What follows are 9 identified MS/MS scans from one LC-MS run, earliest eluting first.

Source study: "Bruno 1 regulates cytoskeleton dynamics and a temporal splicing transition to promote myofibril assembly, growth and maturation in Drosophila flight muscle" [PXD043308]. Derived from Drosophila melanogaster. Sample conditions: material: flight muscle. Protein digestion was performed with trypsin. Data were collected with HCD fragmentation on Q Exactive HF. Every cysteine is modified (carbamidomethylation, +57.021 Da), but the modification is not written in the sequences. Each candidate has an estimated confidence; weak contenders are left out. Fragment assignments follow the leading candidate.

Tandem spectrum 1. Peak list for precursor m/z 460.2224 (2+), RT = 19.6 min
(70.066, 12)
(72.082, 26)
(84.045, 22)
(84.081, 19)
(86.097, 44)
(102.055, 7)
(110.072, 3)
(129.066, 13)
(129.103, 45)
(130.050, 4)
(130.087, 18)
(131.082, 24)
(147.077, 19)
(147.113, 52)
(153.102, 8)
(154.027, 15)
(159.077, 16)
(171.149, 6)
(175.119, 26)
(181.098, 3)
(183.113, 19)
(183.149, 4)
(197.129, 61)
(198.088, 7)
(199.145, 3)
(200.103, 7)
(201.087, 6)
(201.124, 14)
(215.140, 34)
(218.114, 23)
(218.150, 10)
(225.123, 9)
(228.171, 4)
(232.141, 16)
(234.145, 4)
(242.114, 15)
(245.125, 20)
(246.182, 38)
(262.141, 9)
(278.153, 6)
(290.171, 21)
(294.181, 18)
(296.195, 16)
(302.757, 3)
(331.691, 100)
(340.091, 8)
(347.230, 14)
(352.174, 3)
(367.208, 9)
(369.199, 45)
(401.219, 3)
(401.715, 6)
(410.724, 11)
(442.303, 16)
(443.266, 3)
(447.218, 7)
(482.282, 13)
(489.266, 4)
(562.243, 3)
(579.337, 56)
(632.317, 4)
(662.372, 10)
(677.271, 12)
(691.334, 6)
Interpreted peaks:
147.113  y1 +K
218.150  y2 +A
489.266  y5 +EAA
691.334  y7 +SD
129.103  y1-18
130.087  y1-17
102.055  a1
201.124  a2
72.082  imm V
84.045  imm E-18
84.081  imm K-17
Best candidate: EVSDEAAAK (confidence 0.90)
Molecular formula: C37H62N10O17
Monoisotopic mass: 918.4294 Da
Bonds covered: 4 of 8
Stretches of unproven order: E1-V2, S3-D4, E5-A7

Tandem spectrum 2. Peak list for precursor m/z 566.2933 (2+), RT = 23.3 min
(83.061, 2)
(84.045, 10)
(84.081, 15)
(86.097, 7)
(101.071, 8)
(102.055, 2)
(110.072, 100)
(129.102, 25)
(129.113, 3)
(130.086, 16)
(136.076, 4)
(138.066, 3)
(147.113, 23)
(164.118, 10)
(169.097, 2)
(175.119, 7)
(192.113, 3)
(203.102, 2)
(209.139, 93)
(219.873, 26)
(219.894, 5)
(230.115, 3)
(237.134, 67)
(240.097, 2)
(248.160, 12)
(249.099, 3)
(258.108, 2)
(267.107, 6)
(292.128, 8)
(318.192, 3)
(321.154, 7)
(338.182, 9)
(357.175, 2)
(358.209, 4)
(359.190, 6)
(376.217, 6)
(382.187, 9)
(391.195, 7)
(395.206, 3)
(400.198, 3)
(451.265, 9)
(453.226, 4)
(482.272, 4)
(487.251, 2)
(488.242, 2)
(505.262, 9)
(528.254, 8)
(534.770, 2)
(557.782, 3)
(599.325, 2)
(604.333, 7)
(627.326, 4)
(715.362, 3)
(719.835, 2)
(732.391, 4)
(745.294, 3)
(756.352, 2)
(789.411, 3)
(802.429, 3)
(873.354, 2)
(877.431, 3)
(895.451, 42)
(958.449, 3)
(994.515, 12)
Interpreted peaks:
147.113  y1 +K
248.160  y2 +T
376.217  y3 +Q
505.262  y4 +E
604.333  y5 +V
732.391  y6 +Q
895.451  y7 +Y
994.515  y8 +V
237.134  b2 +HV
400.198  b3 +Y
528.254  b4 +Q
627.326  b5 +V
129.102  y1-18
130.086  y1-17
358.209  y3-18
359.190  y3-17
487.251  y4-18
488.242  y4-17
715.362  y6-17
877.431  y7-18
382.187  b3-18
209.139  a2
557.782  parent-17^2
230.115  int(QT)
240.097  int(EQ-18)
258.108  int(EQ)
292.128  int(YQ)
357.175  int(QVE)
391.195  int(VYQ)
84.045  imm E-18
84.081  imm K-17
101.071  imm Q
102.055  imm E
110.072  imm H
136.076  imm Y
Best candidate: HVYQVEQTK (confidence 0.99)
Molecular formula: C50H78N14O16
Monoisotopic mass: 1130.5720 Da
Bonds covered: 8 of 8
Stretches of unproven order: none

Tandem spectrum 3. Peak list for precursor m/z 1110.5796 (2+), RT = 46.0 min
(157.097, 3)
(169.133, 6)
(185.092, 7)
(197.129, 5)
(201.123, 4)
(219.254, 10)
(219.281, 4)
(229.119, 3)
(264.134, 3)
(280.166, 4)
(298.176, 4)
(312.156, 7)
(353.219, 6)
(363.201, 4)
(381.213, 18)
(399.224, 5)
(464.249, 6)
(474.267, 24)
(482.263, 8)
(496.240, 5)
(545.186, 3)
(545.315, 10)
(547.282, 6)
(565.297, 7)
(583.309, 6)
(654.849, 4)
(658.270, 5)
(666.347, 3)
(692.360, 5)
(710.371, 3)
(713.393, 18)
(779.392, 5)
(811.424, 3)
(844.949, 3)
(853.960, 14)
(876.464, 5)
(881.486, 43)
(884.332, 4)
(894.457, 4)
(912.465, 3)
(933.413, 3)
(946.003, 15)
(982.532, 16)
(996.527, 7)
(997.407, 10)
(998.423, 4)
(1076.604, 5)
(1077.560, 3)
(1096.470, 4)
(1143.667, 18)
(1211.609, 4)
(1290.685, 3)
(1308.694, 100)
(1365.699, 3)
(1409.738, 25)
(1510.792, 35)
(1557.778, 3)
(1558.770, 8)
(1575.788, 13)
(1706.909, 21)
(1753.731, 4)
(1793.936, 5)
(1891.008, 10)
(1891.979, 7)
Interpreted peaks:
474.267  y4
713.393  y7 +PAA
881.486  y9 +PA
982.532  y10 +T
1308.694  y13 +PTQ
654.849  y13^2
1409.738  y14 +T
1510.792  y15 +T
1706.909  y17 +PV
853.960  y17^2
1793.936  y18 +S
1891.008  y19 +P
946.003  y19^2
996.527  y20^2 +T
229.119  b2 +EV
710.371  b7
811.424  b8 +T
912.465  b9 +T
547.282  y11-17^2
1290.685  y13-18
844.949  y17-18^2
312.156  b3-18
496.240  b5-18
692.360  b7-18
894.457  b9-18
201.123  a2
157.097  int(PS-28)
169.133  int(PV-28)
185.092  int(PS)
197.129  int(PV)
280.166  int(VTP-18)
298.176  int(VTP)
381.213  int(PSPV)
399.224  int(PVTT)
482.263  int(PSPVT)
583.309  int(PSPVTT)
Best candidate: EVTPSPVTTPTQTPAPAAPTTR (confidence 0.99)
Molecular formula: C96H158N26O34
Monoisotopic mass: 2219.1434 Da
Bonds covered: 11 of 21
Stretches of unproven order: E1-V2, P6-V7, P10-Q12, P14-A15, P16-A18, P19-R22

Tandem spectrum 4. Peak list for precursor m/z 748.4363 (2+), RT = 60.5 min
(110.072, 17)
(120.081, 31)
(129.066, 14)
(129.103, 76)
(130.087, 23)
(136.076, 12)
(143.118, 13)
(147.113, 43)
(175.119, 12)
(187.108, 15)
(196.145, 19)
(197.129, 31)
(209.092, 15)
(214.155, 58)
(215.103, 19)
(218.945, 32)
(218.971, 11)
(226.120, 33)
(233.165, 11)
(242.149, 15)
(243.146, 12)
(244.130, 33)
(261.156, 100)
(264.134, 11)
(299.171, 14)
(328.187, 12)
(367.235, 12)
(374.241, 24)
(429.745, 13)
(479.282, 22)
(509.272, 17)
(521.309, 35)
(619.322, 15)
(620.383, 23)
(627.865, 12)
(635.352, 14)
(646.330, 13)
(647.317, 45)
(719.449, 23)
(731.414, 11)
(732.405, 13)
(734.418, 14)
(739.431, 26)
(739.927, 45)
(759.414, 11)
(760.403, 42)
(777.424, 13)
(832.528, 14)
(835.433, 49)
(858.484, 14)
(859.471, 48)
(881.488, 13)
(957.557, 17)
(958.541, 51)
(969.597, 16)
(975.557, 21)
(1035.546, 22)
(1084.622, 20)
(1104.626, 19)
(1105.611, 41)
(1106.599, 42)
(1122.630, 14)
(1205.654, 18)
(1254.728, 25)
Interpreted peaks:
147.113  y1 +K
261.156  y2 +N
374.241  y3 +I
521.309  y4 +F
620.383  y5 +V
719.449  y6 +V
832.528  y7 +I
969.597  y8 +H
1084.622  y9 +D
1254.728  y11 +GI
627.865  y11^2
242.149  b2 +QI
299.171  b3 +G
777.424  b7
975.557  b9 +VV
1122.630  b10 +F
129.103  y1-18
130.087  y1-17
243.146  y2-18
244.130  y2-17
509.272  b5-18
646.330  b6-18
647.317  b6-17
759.414  b7-18
760.403  b7-17
858.484  b8-18
859.471  b8-17
429.745  b8-18^2
957.557  b9-18
958.541  b9-17
479.282  b9-18^2
1104.626  b10-18
1105.611  b10-17
214.155  a2
739.431  parent-18^2
739.927  parent-17^2
110.072  imm H
120.081  imm F
Best candidate: QIGIDHIVVFINK (confidence 0.99)
Molecular formula: C70H114N18O18
Monoisotopic mass: 1494.8558 Da
Bonds covered: 11 of 12
Stretches of unproven order: Q1-I2

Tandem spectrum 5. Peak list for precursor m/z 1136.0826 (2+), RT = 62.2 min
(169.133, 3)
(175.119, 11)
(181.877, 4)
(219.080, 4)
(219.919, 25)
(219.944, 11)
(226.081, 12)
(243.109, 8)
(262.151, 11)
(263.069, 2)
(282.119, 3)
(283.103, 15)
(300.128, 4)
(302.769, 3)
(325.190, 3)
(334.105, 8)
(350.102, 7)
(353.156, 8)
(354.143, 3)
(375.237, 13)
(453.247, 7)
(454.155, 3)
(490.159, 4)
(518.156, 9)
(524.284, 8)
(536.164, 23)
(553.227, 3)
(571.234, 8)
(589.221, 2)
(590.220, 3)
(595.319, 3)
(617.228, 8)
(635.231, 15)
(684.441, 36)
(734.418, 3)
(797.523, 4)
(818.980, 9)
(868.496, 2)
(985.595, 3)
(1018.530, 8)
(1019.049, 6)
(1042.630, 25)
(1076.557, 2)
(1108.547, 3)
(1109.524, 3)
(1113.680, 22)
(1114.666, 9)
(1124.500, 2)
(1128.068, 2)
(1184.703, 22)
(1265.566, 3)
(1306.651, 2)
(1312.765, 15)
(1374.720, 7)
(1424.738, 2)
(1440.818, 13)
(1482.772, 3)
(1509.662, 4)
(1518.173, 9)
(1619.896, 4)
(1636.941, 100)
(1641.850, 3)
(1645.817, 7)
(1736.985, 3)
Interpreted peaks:
175.119  y1 +R
262.151  y2 +S
375.237  y3 +I
684.441  y6 +PLV
797.523  y7 +L
985.595  y9 +ST
1042.630  y10 +G
1113.680  y11 +A
1184.703  y12 +A
1312.765  y13 +Q
1440.818  y14 +Q
1636.941  y16 +PV
818.980  y16^2
868.496  y17^2 +V
350.102  b3 +SDM[Oxidation]
536.164  b5 +AD
635.231  b6 +V
1619.896  y16-17
518.156  b5-18
571.234  b6-64
617.228  b6-18
219.080  int(M[Oxidation]A)
263.069  int(DM[Oxidation])
325.190  int(PVQ)
334.105  int(DM[Oxidation]A)
453.247  int(PVQQ)
524.284  int(PVQQA)
595.319  int(PVQQAA)
Best candidate: SDM[Oxidation]ADVPVQQAAGSTLPLVISR (confidence 0.99)
Molecular formula: C96H163N27O34S
Monoisotopic mass: 2270.1576 Da
Bonds covered: 14 of 21
Stretches of unproven order: S1-M3, A4-D5, P7-V8, S14-T15, P17-V19

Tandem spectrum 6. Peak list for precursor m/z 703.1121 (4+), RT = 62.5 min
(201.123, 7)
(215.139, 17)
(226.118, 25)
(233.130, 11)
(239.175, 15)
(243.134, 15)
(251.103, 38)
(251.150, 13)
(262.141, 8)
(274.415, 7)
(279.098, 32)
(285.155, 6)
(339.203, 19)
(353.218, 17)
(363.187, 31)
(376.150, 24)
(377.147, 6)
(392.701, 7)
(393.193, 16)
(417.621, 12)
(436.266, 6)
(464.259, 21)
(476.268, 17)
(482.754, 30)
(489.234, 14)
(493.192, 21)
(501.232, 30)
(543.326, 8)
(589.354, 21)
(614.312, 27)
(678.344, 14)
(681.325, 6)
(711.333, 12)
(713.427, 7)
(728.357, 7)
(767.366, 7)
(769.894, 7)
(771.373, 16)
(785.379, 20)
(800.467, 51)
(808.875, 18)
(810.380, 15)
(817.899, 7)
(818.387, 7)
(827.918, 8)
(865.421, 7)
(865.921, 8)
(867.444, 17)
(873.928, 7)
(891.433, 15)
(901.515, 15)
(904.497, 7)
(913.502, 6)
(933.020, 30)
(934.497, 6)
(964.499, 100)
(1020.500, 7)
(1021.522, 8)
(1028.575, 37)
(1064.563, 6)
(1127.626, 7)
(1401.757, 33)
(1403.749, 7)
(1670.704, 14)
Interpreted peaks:
262.141  y2 +DK
363.187  y3 +T
476.268  y4 +L
589.354  y5 +L
867.444  y7 +YD
964.499  y8 +P
482.754  y8^2
1401.757  y12
904.497  y16^2
933.020  y17^2 +G
501.232  b4
614.312  b5 +L
728.357  b6 +N
785.379  b7 +G
393.193  b7^2
873.928  b16^2
226.118  b2-17
711.333  b6-17
767.366  b7-18
808.875  b15-17^2
865.421  b16-17^2
215.139  int(LT)
243.134  int(EL)
251.150  int(IH)
285.155  int(LNG)
339.203  int(PQL)
376.150  int(PYD)
489.234  int(PYDL)
865.921  b16-17^2 M+1
Best candidate: KNEELNGCGGVIHPQLVPYDLLTDK (confidence 0.99)
Molecular formula: C123H197N33O40S
Monoisotopic mass: 2808.4116 Da
Bonds covered: 14 of 24
Stretches of unproven order: K1-E4, G10-H13, P14-L16, Y19-D20, D24-K25
Likely interfering peptide: DYVDISVAVATPR (2+, m/z 703.37): b2 279.098, b4 493.192, y5 543.326, y7 713.427, y10 1028.575

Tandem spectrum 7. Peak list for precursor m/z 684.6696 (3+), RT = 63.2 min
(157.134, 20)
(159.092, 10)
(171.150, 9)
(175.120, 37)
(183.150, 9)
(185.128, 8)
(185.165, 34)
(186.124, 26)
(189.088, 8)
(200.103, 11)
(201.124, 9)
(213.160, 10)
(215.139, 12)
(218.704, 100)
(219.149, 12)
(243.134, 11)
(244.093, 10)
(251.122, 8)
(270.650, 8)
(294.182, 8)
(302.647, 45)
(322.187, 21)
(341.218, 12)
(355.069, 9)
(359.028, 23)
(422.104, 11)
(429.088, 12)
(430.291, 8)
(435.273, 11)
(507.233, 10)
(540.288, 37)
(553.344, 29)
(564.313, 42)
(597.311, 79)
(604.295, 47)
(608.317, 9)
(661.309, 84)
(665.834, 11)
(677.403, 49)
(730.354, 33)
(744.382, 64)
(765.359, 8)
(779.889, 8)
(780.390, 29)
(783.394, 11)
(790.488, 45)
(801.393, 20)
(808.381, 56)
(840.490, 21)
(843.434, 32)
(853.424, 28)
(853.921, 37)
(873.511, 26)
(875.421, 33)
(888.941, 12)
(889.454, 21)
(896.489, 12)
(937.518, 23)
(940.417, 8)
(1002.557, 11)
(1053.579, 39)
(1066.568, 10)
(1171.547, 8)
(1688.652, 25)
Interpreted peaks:
175.120  y1 +R
507.233  y4 +GQM[Oxidation]
604.295  y5 +P
302.647  y5^2
661.309  y6 +G
808.381  y7 +F
213.160  b2 +LV
341.218  b3 +Q
801.393  b7
540.288  y5-64
270.650  y5-64^2
597.311  y6-64
744.382  y7-64
875.421  y8-64
783.394  b7-18
896.489  b8-18
185.165  a2
Best candidate: LVQTEETLAQMFGPGQM[Oxidation]R (confidence 0.90)
Molecular formula: C87H142N24O29S2
Monoisotopic mass: 2050.9816 Da
Bonds covered: 8 of 17
Stretches of unproven order: L1-V2, T4-T7, L8-M11, G15-M17

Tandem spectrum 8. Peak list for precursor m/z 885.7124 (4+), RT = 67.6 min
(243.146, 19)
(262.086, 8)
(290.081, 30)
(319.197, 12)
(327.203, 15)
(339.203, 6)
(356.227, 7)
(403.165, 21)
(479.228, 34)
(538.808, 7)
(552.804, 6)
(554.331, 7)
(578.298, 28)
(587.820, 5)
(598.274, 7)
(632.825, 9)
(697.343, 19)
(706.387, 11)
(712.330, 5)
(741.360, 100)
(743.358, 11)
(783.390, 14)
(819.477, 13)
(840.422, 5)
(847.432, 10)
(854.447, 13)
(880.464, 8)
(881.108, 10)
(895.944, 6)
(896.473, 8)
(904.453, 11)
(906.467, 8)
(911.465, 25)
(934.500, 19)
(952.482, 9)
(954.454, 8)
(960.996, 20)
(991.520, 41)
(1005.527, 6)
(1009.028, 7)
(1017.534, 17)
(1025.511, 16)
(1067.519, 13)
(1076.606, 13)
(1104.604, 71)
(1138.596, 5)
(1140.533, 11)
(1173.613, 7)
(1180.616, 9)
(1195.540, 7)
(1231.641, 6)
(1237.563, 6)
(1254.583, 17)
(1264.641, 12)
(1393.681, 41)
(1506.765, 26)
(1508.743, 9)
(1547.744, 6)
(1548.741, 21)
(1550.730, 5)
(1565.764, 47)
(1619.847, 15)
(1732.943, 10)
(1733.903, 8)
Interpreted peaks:
319.197  y3 +TAK
479.228  y4 +C
578.298  y5 +V
741.360  y6 +Y
854.447  y7 +I
911.465  y8 +G
1025.511  y9 +N
1140.533  y10 +D
1254.583  y11 +N
1565.764  y14 +PTI
783.390  y14^2
847.432  y15^2 +K
904.453  y16^2 +N
960.996  y17^2 +I
1017.534  y18^2 +I
1138.596  y20^2 +EL
327.203  b3 +VVQ
706.387  b6 +IEH
819.477  b7 +L
934.500  b8 +D
991.520  b9 +G
1104.604  b10 +I
552.804  b10^2
1264.641  b11 +C
632.825  b11^2
1393.681  b12 +E
697.343  b12^2
1506.765  b13 +L
1619.847  b14 +I
1732.943  b15 +I
1237.563  y11-17
1547.744  y14-18
1548.741  y14-17
895.944  y16-17^2
952.482  y17-17^2
1009.028  y18-17^2
1076.606  a10
1180.616  parent^3
243.146  int(NK)
262.086  int(CT)
290.081  int(CE)
356.227  int(INK)
403.165  int(ICE)
Best candidate: VVQIEHLDGICELIINKPTINDNGIYVCTAK (confidence 0.99)
Molecular formula: C155H255N41O49S2
Monoisotopic mass: 3538.8164 Da
Bonds covered: 22 of 30
Stretches of unproven order: V1-Q3, I4-H6, P18-I20, T29-K31

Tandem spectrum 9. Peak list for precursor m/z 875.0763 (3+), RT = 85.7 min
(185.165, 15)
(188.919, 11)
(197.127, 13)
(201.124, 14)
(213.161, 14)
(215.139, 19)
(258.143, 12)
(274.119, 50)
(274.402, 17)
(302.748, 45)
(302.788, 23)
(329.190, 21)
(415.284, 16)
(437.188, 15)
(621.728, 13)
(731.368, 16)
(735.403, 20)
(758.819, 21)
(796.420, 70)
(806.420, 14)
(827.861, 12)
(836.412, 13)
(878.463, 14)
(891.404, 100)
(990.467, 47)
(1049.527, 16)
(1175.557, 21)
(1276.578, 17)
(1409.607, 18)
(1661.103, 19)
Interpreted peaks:
329.190  y3 +GPR
731.368  y7
990.467  y9 +VC
1175.557  y11 +GQ
1276.578  y12 +T
891.404  b8
258.143  int(SIG)
Best candidate: MTAINSCIEVDLTGQVCSDSIGPR (confidence 0.90)
Molecular formula: C106H179N31O40S3
Monoisotopic mass: 2622.2088 Da
Bonds covered: 6 of 23
Stretches of unproven order: M1-I8, E9-L12, G14-Q15, V16-C17, S18-I21, G22-R24